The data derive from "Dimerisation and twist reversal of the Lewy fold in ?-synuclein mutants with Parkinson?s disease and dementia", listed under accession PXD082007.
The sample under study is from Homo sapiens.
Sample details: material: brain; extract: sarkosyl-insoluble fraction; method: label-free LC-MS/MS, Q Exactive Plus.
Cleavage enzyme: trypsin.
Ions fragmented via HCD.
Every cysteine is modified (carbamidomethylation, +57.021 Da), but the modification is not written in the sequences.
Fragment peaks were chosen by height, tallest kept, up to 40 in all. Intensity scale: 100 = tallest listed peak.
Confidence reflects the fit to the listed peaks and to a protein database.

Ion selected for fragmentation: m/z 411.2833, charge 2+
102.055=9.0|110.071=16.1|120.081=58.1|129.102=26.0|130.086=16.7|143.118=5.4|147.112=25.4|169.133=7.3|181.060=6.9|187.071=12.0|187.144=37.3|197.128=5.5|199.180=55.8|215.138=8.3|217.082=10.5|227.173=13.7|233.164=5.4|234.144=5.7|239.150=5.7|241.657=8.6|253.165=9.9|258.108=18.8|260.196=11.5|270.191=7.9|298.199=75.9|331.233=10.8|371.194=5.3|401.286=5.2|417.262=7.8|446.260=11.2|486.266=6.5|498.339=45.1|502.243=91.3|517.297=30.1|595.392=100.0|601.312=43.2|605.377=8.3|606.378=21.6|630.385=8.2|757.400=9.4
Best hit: ILVVHLK (uncertain)
Neutral mass: 820.552 Da
Assigned peaks:
102.055=9.0 = ?|110.071=16.1 = H immonium|120.081=58.1 = ?|129.102=26.0 = y1-18|130.086=16.7 = y1-17|143.118=5.4 = ?|147.112=25.4 = y1|169.133=7.3 = ?|181.060=6.9 = ?|187.071=12.0 = ?|187.144=37.3 = ?|197.128=5.5 = ?|199.180=55.8 = a2|215.138=8.3 = ?|217.082=10.5 = ?|227.173=13.7 = b2|233.164=5.4 = ?|234.144=5.7 = ?|239.150=5.7 = ?|241.657=8.6 = ?|253.165=9.9 = ?|258.108=18.8 = ?|260.196=11.5 = y2|270.191=7.9 = ?|298.199=75.9 = y5(2+)|331.233=10.8 = ?|371.194=5.3 = ?|401.286=5.2 = ?|417.262=7.8 = ?|446.260=11.2 = ?|486.266=6.5 = ?|498.339=45.1 = ?|502.243=91.3 = ?|517.297=30.1 = ?|595.392=100.0 = y5|601.312=43.2 = ?|605.377=8.3 = ?|606.378=21.6 = ?|630.385=8.2 = ?|757.400=9.4 = ?